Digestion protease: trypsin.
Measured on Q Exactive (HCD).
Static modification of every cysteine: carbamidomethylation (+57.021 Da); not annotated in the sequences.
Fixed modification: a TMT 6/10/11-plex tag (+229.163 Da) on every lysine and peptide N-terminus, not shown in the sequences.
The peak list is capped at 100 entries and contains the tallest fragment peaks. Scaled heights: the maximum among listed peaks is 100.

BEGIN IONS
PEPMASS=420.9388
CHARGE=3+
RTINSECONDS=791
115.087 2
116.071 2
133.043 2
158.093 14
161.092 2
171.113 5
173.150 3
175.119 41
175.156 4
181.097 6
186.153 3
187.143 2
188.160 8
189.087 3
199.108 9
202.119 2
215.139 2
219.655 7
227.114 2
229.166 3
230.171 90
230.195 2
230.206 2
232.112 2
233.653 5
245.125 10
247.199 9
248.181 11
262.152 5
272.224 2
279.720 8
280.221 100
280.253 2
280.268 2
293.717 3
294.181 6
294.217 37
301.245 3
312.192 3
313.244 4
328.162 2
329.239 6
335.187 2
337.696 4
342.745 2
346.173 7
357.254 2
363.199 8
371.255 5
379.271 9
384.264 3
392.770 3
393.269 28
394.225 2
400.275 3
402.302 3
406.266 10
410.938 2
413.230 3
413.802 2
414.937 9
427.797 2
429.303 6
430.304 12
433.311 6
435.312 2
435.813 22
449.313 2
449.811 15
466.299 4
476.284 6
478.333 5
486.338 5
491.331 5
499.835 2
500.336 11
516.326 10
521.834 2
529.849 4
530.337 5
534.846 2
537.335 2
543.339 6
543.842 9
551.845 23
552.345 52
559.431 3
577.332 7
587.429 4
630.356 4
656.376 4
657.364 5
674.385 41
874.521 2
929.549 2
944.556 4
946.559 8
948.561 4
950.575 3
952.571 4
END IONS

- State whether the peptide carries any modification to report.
  No modifications to list.

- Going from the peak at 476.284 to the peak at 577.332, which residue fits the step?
  The step is 101.048; threonine (T) has residue mass 101.048 and matches it.

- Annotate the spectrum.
  175.12 -> y1 +R, 262.15 -> y2 +S, 363.20 -> y3 +T, 476.28 -> y4 +I, 577.33 -> y5 +T, 674.39 -> y6 +P, 337.70 -> y6^2+, 587.43 -> b1 +K, 294.22 -> b1^2+, 342.75 -> b2^2+ +P, 393.27 -> b3^2+ +T, 449.81 -> b4^2+ +I, 500.34 -> b5^2+ +T, 158.09 -> y1-NH3, 245.13 -> y2-NH3, 346.17 -> y3-NH3, 656.38 -> y6-H2O, 657.36 -> y6-NH3, 384.26 -> b3-H2O^2+, 491.33 -> b5-H2O^2+, 534.85 -> b6-H2O^2+, 559.43 -> a1, 414.94 -> parent-H2O^3+, 294.18 -> int PTI-H2O, 312.19 -> int PTI, 230.17 -> tag ion

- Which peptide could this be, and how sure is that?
  KPTITSR (confident, 99%)

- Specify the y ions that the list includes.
  y1, y2, y3, y4, y5 and y6.